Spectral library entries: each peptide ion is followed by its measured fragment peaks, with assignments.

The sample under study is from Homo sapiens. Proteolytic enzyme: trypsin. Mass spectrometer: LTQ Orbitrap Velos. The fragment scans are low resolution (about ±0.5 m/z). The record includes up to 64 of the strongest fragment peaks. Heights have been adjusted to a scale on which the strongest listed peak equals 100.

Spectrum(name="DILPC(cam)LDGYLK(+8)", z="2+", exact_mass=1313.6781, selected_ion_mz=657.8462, peak_list=[
    (201.1,8,"a2"),
    (229.1,11,"b2"),
    (297.2,3),
    (342.2,15,"b3"),
    (343.3,1),
    (396.2,1),
    (423.3,1),
    (439.3,1),
    (441.3,2),
    (442.4,1),
    (459.3,1),
    (483.3,2),
    (487.2,78,"y8++"),
    (488.3,2),
    (501.2,4),
    (543.8,49,"y9++"),
    (548.4,2),
    (554.3,3),
    (566.5,4),
    (622.4,5),
    (631.3,10),
    (636.8,7),
    (639.3,11),
    (640.3,17),
    (641.4,6),
    (645.8,7),
    (648.5,21,"p-H2O++"),
    (711.3,2),
    (712.5,2,"b6"),
    (717.4,2),
    (723.5,2),
    (744.1,2),
    (757.3,2),
    (760.3,2),
    (762.6,2),
    (800.3,2),
    (818.7,4),
    (819.5,5),
    (827.2,2),
    (829.6,4),
    (842.7,2),
    (855.5,3),
    (885.6,3),
    (886.6,3),
    (894.0,4),
    (917.6,1),
    (972.5,6),
    (973.5,100,"y8"),
    (974.5,15,"y8 13C"),
    (1047.6,1,"b9"),
    (1086.6,9,"y9"),
    (1087.7,2,"y9 13C"),
    (1150.5,2),
    (1151.5,2),
    (1160.6,2,"b10")
])
How sure: 0.99

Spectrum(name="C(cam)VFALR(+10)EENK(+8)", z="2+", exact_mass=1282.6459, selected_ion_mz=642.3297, peak_list=[
    (215.0,5),
    (232.1,29,"a2"),
    (233.0,3),
    (234.1,4),
    (238.1,2),
    (252.1,3,"y2-NH3"),
    (260.0,12,"b2"),
    (269.1,15,"y2"),
    (379.1,5,"a3"),
    (380.2,7,"y3-H2O"),
    (398.2,4,"y3"),
    (407.1,17,"b3"),
    (408.1,4,"b3 13C"),
    (424.3,5),
    (425.2,3),
    (426.2,4),
    (478.3,6,"b4"),
    (512.6,22),
    (513.2,9,"y8++"),
    (525.3,12),
    (526.4,12),
    (527.3,8),
    (609.6,20),
    (623.4,30),
    (624.4,61),
    (625.4,20),
    (630.3,46),
    (632.6,60),
    (633.6,100,"p-H2O++"),
    (634.3,23,"p-NH3++"),
    (691.5,5),
    (693.3,16,"y5"),
    (694.3,5,"y5 13C"),
    (700.5,7),
    (741.5,6),
    (751.1,5),
    (754.3,8),
    (757.4,11,"b6"),
    (776.5,6),
    (788.4,6,"y6-H2O"),
    (789.4,7,"y6-NH3"),
    (806.4,19,"y6"),
    (807.4,6,"y6 13C"),
    (859.4,7,"y7-H2O"),
    (860.4,9,"y7-NH3"),
    (870.4,5),
    (871.4,6),
    (877.4,26,"y7"),
    (878.4,10,"y7 13C"),
    (886.4,18,"b7"),
    (887.4,8,"b7 13C"),
    (1006.5,12,"y8-H2O"),
    (1007.4,18,"y8-NH3"),
    (1008.4,7,"y8-NH3 13C"),
    (1015.4,49,"b8"),
    (1016.4,22,"b8 13C"),
    (1023.5,6),
    (1024.5,58,"y8"),
    (1025.5,26,"y8 13C"),
    (1129.5,17,"b9"),
    (1130.4,15,"b9 13C"),
    (1131.5,4),
    (1147.6,8),
    (1148.5,4)
])
How sure: 0.99

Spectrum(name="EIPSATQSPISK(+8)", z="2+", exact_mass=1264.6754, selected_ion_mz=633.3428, peak_list=[
    (243.0,1),
    (452.3,2,"y4"),
    (462.2,1),
    (480.3,1),
    (503.3,5,"y10-H2O++"),
    (511.1,7),
    (512.2,100,"y10++"),
    (513.2,1),
    (526.6,1),
    (539.3,3,"y5"),
    (547.5,2),
    (597.6,2),
    (614.5,5),
    (615.4,11),
    (620.5,2),
    (621.5,2),
    (623.5,9),
    (624.4,7),
    (667.3,2),
    (768.4,4,"y7"),
    (796.3,1),
    (814.4,1,"b8"),
    (833.2,1),
    (839.4,2),
    (1022.6,1),
    (1023.5,8,"y10"),
    (1024.5,1)
])
How sure: 0.99